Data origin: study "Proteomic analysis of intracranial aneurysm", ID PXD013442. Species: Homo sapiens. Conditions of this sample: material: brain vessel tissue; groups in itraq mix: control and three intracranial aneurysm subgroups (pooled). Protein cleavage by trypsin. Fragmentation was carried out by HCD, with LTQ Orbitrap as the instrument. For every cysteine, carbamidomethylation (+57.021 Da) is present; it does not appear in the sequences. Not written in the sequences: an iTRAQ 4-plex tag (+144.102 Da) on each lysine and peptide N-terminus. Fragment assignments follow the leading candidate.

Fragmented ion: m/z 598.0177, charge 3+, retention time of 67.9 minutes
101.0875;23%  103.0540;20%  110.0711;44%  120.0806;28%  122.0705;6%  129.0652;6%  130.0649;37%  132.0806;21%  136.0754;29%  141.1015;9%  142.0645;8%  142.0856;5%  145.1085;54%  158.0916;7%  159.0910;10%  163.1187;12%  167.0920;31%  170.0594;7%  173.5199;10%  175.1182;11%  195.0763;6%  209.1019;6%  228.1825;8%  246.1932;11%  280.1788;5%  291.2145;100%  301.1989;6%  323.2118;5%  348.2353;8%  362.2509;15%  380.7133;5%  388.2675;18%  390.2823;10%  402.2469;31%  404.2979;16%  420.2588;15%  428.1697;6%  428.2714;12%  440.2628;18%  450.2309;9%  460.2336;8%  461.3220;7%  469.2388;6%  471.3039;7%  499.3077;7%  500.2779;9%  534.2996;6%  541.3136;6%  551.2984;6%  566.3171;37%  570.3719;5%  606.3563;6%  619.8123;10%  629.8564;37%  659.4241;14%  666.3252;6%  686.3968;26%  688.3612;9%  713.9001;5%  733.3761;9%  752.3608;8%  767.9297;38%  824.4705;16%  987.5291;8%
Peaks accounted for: 291.21 = y1, 362.25 = y2, 659.42 = y5, 629.86 = y11++, 686.40 = y12++, 767.93 = y13++, 136.08 = imm Y, 145.11 = tag ion
Best candidate: IYISGMAPRPSLAK (prob. 0.90)
Elemental formula: C76[13C]6H138N20[15N]2O20S; Calculated monoisotopic mass: 1791.0320 Da; Precursor mass error: -0.4 ppm; Share of listed intensity explained: 32%; Bonds covered: 6 of 13; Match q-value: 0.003; From protein: Vitronectin (VTN, P04004); Order not shown by the fragments: S4-R9, P10-L12